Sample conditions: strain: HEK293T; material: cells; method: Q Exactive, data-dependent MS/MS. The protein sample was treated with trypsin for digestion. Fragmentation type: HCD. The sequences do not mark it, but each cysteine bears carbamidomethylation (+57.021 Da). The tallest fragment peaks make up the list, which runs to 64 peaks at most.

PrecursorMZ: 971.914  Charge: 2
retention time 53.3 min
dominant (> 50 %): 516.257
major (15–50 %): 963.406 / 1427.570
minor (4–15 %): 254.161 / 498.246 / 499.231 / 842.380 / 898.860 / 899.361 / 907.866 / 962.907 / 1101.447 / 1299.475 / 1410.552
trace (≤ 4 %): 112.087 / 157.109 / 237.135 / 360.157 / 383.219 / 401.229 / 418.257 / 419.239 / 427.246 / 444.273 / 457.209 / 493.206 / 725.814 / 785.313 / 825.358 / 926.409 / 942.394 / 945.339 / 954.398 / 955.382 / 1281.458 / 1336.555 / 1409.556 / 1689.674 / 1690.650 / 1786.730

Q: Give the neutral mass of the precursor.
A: A neutral mass of 1941.813 Da follows from (m/z − 1.00728) × 2.

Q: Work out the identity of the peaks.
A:
  493.206 y4
  785.313 y6
  945.339 y7
  1101.447 y8
  1427.570 y11
  1689.674 y13
  1786.730 y14
  254.161 b2
  401.229 b3
  516.257 b4
  842.380 b7
  725.814 b11^2+
  898.860 b14^2+
  1409.556 y11-H2O
  1410.552 y11-NH3
  237.135 b2-NH3
  383.219 b3-H2O
  498.246 b4-H2O
  499.231 b4-NH3
  825.358 b7-NH3
  962.907 parent-H2O^2+
  963.406 parent-NH3^2+
  360.157 int. PFD
  457.209 int. PFDP
  112.087 immonium R-NH3
  899.361 b14^2+ isotope

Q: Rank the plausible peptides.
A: RPFDPNDRCYECGEK (very high)

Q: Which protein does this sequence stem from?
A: Serine/arginine-rich splicing factor 7 (SRSF7, Q16629), residues 98 to 112.

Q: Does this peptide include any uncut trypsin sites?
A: Number missed: 1, directly after R8.